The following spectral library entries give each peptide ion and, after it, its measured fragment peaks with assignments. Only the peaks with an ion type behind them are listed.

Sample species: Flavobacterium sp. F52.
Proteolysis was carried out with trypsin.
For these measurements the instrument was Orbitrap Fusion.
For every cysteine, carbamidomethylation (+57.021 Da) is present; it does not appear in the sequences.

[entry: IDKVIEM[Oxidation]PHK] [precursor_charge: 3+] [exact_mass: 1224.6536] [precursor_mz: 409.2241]
|mz|Intensity|ion|
|:-:|:-:|:-:|
|770.385|100|y6|
|556.792|78|y9²⁺|
|869.451|71|y7|
|657.296|71|y5|
|524.790|58|y9-CH4SO²⁺|
|381.225|53|y3|
|343.198|51|internal DKV|
|499.277|45|y8²⁺|
|706.383|44|y6-CH4SO|
|805.452|43|y7-CH4SO|
|456.281|33|b4|
|464.264|27|y4-CH4SO|
|547.780|24|y9-H2O²⁺|
|593.307|17|y5-CH4SO|
|284.172|12|y2|
|371.531|11|y9³⁺|
|852.439|11|y7-H2O iso1|
|851.440|11|y7-H2O|
|470.293|10|internal KVIE|
Certainty: confident